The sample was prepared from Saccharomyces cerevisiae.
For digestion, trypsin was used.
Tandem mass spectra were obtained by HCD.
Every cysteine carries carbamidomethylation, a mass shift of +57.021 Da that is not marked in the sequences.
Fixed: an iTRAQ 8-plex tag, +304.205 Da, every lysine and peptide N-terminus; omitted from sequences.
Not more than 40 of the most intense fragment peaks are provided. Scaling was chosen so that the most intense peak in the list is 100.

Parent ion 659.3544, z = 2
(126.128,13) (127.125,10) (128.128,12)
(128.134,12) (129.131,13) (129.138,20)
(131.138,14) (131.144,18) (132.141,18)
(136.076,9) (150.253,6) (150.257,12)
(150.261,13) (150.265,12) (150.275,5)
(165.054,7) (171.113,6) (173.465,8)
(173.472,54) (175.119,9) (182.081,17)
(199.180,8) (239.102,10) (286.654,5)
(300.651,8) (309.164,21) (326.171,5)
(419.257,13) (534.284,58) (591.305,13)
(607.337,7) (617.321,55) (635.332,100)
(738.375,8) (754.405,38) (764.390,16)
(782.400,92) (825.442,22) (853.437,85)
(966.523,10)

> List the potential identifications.
NDTFALIGY - 99%

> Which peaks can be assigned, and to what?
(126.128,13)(n/a) (127.125,10)(n/a) (128.128,12)(n/a)
(128.134,12)(n/a) (129.131,13)(n/a) (129.138,20)(n/a)
(131.138,14)(n/a) (131.144,18)(n/a) (132.141,18)(n/a)
(136.076,9)(Imm-Y) (150.253,6)(n/a) (150.257,12)(n/a)
(150.261,13)(n/a) (150.265,12)(n/a) (150.275,5)(n/a)
(165.054,7)(n/a) (171.113,6)(int(IG)) (173.465,8)(n/a)
(173.472,54)(n/a) (175.119,9)(n/a) (182.081,17)(y1)
(199.180,8)(n/a) (239.102,10)(y2) (286.654,5)(n/a)
(300.651,8)(n/a) (309.164,21)(n/a) (326.171,5)(n/a)
(419.257,13)(b1) (534.284,58)(b2) (591.305,13)(n/a)
(607.337,7)(a3) (617.321,55)(b3-H2O) (635.332,100)(b3)
(738.375,8)(n/a) (754.405,38)(a4) (764.390,16)(b4-H2O)
(782.400,92)(b4) (825.442,22)(a5) (853.437,85)(b5)
(966.523,10)(b6)